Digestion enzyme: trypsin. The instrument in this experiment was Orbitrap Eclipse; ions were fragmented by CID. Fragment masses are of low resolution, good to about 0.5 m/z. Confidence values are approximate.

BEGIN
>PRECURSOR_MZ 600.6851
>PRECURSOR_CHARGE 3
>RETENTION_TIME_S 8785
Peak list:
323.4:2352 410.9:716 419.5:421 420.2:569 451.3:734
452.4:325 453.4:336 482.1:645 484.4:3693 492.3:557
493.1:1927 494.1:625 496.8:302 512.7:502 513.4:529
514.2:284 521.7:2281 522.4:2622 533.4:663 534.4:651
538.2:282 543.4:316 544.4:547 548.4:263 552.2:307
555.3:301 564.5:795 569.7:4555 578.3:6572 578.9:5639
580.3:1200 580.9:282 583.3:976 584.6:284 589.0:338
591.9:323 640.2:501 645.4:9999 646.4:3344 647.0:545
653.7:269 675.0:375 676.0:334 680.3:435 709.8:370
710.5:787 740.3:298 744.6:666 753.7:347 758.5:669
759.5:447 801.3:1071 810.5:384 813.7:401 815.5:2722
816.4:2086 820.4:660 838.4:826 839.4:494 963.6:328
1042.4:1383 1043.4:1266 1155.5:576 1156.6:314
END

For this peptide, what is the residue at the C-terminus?
It is arginine (R).

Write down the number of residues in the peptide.
13 residues.

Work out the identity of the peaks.
645.4,y5
578.3,b8^2
484.4,b6-H2O^2
646.4,y5 13C
815.5,y7
323.4,y5^2
521.7,b7^2
493.1,b6^2
1042.4,b7
838.4,b5
758.5,y6
533.4,b2
820.4,b5-H2O
1155.5,b8
839.4,b5 13C
680.3,b3
1156.6,b8 13C
548.4,y4

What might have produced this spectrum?
(tmtpro)-EVFGTFGIPFLLR
Reliability: 99%

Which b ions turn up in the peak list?
b2, b3, b5, b6, b7 and b8.

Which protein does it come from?
Ubiquitin carboxyl-terminal hydrolase 7 (Usp7, Q6A4J8), residues 999 to 1011.

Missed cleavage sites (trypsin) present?
Zero.